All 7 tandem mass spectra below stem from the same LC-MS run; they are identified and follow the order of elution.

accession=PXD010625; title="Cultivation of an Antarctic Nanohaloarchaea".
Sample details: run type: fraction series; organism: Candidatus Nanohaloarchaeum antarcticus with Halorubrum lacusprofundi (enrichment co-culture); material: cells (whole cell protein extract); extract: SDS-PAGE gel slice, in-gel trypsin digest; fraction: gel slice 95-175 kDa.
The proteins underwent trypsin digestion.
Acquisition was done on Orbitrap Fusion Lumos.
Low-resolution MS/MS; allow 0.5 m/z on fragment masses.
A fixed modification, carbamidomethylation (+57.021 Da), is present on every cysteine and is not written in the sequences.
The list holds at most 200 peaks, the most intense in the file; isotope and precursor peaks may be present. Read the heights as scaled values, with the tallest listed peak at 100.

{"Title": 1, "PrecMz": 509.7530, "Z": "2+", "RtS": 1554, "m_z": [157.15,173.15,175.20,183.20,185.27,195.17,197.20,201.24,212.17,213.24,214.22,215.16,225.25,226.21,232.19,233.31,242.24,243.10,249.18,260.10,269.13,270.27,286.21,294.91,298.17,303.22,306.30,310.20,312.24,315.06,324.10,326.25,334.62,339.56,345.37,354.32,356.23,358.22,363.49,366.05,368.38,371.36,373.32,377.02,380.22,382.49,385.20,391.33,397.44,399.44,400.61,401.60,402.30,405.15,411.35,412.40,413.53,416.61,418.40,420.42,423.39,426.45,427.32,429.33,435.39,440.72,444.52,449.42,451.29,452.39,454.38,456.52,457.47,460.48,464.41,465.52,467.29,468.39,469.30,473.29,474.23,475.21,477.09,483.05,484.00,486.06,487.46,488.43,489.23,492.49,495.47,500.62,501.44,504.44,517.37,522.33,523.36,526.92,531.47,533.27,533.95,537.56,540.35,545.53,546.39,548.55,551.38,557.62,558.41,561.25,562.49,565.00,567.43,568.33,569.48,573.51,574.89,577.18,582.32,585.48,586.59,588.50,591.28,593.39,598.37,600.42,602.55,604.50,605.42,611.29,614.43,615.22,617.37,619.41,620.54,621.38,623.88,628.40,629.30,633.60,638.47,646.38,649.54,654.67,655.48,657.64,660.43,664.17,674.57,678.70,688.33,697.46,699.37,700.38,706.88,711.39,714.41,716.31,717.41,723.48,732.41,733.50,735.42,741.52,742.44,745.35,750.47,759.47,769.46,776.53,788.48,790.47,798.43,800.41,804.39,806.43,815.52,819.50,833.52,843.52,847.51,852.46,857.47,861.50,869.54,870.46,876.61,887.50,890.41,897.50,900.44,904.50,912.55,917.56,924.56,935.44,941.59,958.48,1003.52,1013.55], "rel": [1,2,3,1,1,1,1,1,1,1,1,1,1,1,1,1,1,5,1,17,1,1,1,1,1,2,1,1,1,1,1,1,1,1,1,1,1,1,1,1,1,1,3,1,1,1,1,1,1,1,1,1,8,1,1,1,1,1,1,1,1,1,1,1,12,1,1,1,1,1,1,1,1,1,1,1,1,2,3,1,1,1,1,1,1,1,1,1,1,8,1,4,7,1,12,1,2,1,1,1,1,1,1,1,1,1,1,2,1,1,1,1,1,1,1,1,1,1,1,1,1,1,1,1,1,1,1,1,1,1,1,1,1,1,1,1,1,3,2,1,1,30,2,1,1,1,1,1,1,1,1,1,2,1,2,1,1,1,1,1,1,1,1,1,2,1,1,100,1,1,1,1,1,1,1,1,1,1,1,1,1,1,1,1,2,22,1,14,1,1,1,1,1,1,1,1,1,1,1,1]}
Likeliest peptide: MQLEDVQR
Est. probability: 99%
Theoretical neutral mass: 1017.4913 Da
Bonds covered: 7 of 7
Assignments: 175.20: y1, 303.22: y2, 402.30: y3, 517.37: y4, 646.38: y5, 759.47: y6, 887.50: y7, 260.10: b2, 373.32: b3, 628.40: y5-H2O, 742.44: y6-NH3, 869.54: y7-H2O, 870.46: y7-NH3, 435.39: y7-H2O++, 243.10: b2-NH3, 629.30: y5-H2O isotope

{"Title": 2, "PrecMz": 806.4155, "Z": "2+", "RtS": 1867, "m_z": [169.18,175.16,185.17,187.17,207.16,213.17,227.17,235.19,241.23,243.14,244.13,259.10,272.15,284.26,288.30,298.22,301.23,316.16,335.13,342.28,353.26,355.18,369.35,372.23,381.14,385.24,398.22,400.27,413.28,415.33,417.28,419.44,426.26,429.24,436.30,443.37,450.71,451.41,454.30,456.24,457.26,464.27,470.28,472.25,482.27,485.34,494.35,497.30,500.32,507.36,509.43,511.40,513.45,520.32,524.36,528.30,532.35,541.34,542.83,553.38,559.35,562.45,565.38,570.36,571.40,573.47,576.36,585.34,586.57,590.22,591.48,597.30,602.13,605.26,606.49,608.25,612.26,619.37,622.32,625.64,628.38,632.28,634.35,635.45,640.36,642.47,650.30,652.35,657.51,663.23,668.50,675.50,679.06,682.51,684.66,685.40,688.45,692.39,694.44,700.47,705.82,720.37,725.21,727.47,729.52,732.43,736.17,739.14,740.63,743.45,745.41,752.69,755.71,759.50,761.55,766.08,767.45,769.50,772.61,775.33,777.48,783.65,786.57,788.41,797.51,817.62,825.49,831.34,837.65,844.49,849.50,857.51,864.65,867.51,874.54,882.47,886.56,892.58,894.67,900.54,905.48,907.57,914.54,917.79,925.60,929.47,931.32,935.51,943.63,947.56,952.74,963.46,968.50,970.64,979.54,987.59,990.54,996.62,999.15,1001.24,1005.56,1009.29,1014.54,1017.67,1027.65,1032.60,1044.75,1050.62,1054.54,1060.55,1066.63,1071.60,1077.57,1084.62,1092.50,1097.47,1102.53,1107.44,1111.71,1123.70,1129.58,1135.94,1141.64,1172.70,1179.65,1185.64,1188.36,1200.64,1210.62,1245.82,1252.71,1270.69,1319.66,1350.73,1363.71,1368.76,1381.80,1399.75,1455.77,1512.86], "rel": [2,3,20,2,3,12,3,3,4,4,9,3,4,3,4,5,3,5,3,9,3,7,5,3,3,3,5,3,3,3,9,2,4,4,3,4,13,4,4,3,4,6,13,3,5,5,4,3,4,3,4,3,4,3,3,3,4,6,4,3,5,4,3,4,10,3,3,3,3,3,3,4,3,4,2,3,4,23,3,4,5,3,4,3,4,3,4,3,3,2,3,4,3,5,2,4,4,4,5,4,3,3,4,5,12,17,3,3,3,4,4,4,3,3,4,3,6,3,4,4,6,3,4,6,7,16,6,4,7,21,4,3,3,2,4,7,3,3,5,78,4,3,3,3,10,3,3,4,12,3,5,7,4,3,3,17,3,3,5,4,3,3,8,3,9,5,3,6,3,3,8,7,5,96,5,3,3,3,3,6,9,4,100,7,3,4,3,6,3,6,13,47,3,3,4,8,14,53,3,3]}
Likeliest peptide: VIEEGPSPALSDELR
Est. probability: 99%
Theoretical neutral mass: 1610.8152 Da
Bonds covered: 13 of 14
Assignments: 175.16: y1, 288.30: y2, 417.28: y3, 532.35: y4, 619.37: y5, 732.43: y6, 900.54: y8, 450.71: y8++, 987.59: y9, 1084.62: y10, 1141.64: y11, 571.40: y11++, 1270.69: y12, 1399.75: y13, 1512.86: y14, 213.17: b2, 342.28: b3, 528.30: b5, 1066.63: y10-H2O, 1252.71: y12-H2O, 1381.80: y13-H2O, 694.44: b7-H2O, 185.17: a2, 500.32: a5

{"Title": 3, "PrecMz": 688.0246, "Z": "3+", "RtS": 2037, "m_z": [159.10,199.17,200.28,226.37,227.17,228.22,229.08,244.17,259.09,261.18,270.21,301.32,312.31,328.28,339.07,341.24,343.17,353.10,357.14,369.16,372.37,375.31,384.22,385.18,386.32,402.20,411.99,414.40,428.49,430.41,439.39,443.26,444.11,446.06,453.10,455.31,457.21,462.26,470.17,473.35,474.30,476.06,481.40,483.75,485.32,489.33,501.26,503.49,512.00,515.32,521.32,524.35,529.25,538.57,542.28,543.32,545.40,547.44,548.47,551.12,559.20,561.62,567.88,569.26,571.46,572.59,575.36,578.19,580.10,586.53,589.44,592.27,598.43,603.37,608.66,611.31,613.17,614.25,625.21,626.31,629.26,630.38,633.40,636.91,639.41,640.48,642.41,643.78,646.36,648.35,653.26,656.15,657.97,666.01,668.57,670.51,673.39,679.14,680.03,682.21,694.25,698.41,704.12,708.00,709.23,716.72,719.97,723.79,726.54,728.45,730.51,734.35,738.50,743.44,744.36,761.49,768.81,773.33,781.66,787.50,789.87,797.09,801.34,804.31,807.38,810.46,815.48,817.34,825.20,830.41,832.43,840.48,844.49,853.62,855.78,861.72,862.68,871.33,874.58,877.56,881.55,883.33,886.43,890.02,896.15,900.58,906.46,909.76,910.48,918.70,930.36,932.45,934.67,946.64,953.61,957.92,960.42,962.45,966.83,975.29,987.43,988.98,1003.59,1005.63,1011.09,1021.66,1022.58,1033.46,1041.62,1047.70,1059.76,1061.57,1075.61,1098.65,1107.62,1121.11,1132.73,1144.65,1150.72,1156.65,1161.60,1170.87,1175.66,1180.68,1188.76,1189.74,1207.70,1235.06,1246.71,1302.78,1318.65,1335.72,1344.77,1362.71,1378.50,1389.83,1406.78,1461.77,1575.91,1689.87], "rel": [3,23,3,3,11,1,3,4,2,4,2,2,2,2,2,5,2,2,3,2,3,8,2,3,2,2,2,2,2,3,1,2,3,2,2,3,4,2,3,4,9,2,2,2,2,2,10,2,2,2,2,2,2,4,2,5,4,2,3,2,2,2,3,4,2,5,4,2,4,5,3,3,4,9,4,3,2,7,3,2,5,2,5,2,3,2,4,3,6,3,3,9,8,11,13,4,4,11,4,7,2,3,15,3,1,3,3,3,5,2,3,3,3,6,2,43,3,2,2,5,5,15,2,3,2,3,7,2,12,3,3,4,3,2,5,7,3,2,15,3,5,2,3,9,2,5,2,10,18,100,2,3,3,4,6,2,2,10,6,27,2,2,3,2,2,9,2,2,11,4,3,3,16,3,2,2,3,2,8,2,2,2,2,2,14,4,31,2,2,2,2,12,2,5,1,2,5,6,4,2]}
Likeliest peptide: LLGGEWAKGEFLGTEVNNK
Est. probability: 99%
Theoretical neutral mass: 2061.0531 Da
Bonds covered: 16 of 18
Assignments: 261.18: y2, 375.31: y3, 474.30: y4, 603.37: y5, 761.49: y7, 874.58: y8, 1021.66: y9, 1150.72: y10, 1207.70: y11, 1335.72: y12, 668.57: y12++, 1406.78: y13, 704.12: y13++, 797.09: y14++, 890.02: y16++, 918.70: y17++, 975.29: y18++, 227.17: b2, 341.24: b4, 1041.62: b10, 1188.76: b11, 909.76: y17-H2O++, 199.17: a2, 159.10: Imm-W, 1022.58: y9 isotope, 1189.74: b11 isotope

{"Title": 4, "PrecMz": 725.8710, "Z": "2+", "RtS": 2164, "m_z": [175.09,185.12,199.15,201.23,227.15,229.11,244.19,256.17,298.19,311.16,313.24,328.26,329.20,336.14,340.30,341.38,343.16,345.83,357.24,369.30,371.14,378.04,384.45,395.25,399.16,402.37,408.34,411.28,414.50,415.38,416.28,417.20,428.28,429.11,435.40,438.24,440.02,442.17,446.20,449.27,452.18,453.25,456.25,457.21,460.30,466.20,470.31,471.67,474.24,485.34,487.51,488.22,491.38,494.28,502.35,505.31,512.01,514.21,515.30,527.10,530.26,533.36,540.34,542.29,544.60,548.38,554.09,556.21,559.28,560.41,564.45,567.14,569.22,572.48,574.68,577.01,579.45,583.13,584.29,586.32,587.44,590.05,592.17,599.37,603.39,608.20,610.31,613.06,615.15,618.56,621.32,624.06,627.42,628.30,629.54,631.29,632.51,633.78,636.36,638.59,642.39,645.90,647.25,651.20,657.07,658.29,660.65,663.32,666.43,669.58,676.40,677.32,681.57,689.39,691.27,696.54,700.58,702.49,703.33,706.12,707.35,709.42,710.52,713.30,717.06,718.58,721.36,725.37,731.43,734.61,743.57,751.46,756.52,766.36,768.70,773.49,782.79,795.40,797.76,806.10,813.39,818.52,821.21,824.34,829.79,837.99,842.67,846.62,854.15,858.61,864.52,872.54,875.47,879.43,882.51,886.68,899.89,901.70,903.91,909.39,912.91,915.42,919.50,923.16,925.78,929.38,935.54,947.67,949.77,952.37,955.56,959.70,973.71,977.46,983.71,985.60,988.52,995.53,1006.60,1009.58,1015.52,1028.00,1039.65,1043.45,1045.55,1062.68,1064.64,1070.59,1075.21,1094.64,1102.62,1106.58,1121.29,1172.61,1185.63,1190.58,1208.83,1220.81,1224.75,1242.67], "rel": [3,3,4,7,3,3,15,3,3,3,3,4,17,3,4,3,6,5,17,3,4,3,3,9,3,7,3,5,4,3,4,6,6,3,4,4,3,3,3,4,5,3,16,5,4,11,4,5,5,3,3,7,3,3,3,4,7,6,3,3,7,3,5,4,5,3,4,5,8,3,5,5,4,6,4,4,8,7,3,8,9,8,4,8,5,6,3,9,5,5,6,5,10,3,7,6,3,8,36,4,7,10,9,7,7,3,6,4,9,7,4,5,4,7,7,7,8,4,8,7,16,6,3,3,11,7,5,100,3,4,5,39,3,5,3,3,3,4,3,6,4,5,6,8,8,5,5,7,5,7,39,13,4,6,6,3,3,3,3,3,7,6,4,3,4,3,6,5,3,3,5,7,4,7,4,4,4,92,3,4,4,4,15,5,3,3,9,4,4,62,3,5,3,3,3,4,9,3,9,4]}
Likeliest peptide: GADIVMIDGIAGYR
Est. probability: 99%
Theoretical neutral mass: 1449.7286 Da
Bonds covered: 10 of 13
Assignments: 175.09: y1, 395.25: y3, 466.20: y4, 579.45: y5, 636.36: y6, 751.46: y7, 864.52: y8, 995.53: y9, 1094.64: y10, 244.19: b3, 357.24: b4, 456.25: b5, 587.44: b6, 872.54: b9, 985.60: b10, 977.46: y9-H2O, 438.24: b5-H2O, 329.20: a4, 428.28: a5, 559.28: a6, 717.06: prec-H2O++, 457.21: b5 isotope

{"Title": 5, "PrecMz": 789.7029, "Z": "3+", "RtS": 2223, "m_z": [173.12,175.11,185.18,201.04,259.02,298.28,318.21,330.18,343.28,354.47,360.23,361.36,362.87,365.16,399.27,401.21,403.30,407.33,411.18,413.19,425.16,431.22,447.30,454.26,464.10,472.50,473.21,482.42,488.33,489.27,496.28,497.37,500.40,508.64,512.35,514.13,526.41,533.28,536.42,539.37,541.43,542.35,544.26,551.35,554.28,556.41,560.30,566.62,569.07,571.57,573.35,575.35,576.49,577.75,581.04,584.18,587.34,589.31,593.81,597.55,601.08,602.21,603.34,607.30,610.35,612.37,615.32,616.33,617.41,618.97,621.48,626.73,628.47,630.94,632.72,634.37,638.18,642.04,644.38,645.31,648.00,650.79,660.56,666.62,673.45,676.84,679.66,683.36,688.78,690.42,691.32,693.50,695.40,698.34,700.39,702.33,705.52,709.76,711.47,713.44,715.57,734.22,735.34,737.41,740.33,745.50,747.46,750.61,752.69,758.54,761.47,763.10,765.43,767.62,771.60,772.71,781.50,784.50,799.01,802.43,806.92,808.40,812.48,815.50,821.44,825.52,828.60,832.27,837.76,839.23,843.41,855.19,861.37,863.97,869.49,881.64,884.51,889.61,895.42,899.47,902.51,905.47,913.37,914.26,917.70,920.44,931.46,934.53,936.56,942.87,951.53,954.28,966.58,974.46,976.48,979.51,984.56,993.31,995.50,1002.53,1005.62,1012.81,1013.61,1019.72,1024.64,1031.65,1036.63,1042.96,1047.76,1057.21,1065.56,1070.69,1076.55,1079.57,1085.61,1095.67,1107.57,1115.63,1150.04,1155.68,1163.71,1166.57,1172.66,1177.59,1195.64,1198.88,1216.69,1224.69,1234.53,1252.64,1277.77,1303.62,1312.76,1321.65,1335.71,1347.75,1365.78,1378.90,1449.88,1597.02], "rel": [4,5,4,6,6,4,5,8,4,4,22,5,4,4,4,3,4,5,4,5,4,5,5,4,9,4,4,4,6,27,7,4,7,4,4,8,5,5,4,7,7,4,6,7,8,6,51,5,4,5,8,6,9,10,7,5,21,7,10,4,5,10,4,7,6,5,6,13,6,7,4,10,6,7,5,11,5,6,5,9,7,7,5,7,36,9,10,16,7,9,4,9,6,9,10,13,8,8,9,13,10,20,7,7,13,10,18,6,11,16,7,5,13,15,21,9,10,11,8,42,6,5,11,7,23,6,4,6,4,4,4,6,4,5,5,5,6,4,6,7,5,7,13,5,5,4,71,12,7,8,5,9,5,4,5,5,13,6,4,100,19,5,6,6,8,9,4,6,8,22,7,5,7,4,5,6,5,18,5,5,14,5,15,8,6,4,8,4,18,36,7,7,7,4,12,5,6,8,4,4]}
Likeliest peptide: TSFQSTIGDEEGIAEELAEGQR
Est. probability: 99%
Theoretical neutral mass: 2366.0874 Da
Bonds covered: 12 of 21
Assignments: 175.11: y1, 360.23: y3, 489.27: y4, 560.30: y5, 673.45: y6, 802.43: y7, 931.46: y8, 1002.53: y9, 1115.63: y10, 1172.66: y11, 551.35: b5, 765.43: b7, 1195.64: b11, 1252.64: b12, 626.73: b12++, 683.36: b13++, 984.56: y9-H2O, 318.21: b3-H2O, 533.28: b5-H2O, 634.37: b6-H2O, 747.46: b7-H2O, 1234.53: b12-H2O, 361.36: y3 isotope

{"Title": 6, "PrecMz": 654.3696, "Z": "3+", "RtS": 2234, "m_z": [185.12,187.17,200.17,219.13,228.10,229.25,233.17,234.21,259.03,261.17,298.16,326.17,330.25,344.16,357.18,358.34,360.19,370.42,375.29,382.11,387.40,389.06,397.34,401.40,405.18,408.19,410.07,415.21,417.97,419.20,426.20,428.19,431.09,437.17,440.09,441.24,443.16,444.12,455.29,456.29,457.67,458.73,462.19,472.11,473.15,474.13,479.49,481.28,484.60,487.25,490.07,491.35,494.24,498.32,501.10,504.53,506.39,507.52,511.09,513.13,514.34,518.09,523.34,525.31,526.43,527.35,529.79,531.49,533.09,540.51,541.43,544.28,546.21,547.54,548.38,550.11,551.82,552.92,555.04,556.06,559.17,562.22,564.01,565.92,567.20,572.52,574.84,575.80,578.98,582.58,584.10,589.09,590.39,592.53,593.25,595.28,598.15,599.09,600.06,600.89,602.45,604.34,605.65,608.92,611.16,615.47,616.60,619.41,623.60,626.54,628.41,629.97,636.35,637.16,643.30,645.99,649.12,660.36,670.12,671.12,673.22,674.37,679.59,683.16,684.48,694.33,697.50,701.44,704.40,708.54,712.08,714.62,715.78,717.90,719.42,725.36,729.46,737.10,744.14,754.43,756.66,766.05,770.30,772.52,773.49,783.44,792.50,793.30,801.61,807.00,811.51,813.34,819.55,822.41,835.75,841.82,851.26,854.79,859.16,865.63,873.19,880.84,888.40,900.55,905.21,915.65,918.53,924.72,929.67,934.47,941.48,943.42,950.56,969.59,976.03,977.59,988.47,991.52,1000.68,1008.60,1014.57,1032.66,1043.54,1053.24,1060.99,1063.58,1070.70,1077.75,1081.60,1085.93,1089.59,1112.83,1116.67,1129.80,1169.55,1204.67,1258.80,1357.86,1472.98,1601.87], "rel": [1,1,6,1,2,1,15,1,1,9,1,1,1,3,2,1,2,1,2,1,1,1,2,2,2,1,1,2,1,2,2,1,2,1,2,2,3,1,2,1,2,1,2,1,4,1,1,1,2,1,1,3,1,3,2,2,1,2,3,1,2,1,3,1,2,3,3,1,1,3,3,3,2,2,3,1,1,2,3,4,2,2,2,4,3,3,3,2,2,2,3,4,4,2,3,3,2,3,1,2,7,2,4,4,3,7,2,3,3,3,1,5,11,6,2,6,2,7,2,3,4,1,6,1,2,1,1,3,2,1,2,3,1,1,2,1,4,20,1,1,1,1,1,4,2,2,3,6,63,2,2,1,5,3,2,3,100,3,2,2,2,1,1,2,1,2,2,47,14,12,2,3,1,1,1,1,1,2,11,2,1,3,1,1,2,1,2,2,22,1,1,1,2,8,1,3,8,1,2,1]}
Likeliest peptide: IFVEDVEEAKSVTLILR
Est. probability: 99%
Theoretical neutral mass: 1960.0881 Da
Bonds covered: 13 of 16
Assignments: 514.34: y4, 615.47: y5, 714.62: y6, 801.61: y7, 929.67: y8, 1000.68: y9, 1129.80: y10, 1258.80: y11, 629.97: y11++, 679.59: y12++, 737.10: y13++, 851.26: y15++, 924.72: y16++, 261.17: b2, 360.19: b3, 1032.66: b9, 233.17: a2, 616.60: y5 isotope, 715.78: y6 isotope

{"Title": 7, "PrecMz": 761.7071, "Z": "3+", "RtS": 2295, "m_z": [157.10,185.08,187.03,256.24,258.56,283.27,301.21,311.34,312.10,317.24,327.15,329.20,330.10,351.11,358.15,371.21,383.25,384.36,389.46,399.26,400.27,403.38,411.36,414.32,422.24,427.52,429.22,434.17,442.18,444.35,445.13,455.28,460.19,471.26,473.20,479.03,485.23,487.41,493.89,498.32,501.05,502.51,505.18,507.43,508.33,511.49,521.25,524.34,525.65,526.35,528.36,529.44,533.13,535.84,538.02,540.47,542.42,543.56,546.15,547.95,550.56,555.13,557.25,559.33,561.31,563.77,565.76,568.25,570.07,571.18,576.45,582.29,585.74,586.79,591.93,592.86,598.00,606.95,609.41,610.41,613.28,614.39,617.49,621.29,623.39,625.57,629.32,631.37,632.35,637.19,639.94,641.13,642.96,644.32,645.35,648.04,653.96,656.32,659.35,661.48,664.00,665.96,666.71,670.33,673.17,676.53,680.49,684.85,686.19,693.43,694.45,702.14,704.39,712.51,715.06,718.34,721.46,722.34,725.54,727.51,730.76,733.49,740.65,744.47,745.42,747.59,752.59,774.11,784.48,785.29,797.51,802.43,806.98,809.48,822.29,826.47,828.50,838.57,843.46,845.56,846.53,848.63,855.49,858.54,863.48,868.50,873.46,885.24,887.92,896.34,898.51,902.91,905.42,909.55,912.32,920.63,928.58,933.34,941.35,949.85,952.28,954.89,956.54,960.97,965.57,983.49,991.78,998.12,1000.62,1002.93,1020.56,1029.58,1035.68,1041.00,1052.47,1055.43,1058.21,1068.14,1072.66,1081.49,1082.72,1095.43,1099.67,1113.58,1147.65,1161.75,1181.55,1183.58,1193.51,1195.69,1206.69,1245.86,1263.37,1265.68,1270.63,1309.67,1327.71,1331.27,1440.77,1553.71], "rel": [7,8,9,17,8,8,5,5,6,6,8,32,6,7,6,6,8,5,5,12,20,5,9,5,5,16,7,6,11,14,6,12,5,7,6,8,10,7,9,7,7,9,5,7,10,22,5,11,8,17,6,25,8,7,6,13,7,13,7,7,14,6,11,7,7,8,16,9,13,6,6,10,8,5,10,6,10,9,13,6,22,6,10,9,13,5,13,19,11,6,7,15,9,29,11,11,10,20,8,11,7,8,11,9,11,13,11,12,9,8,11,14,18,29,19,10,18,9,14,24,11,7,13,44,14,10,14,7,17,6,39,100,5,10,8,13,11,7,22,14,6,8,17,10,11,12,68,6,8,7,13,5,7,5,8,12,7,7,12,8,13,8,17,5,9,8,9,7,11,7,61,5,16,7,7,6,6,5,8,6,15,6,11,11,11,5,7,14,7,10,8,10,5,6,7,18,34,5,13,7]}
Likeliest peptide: ALAAGASAVMLGSYFAGTDEAPGR
Est. probability: 99%
Theoretical neutral mass: 2282.1001 Da
Bonds covered: 16 of 23
Assignments: 329.20: y3, 400.27: y4, 529.44: y5, 644.32: y6, 745.42: y7, 802.43: y8, 873.46: y9, 1020.56: y10, 1183.58: y11, 1270.63: y12, 1327.71: y13, 1440.77: y14, 256.24: b3, 455.28: b6, 542.42: b7, 613.28: b8, 843.46: b10, 956.54: b11, 383.25: y4-NH3, 855.49: y9-H2O, 524.34: b7-H2O, 694.45: b9-H2O, 614.39: b8 isotope, 645.35: y6 isotope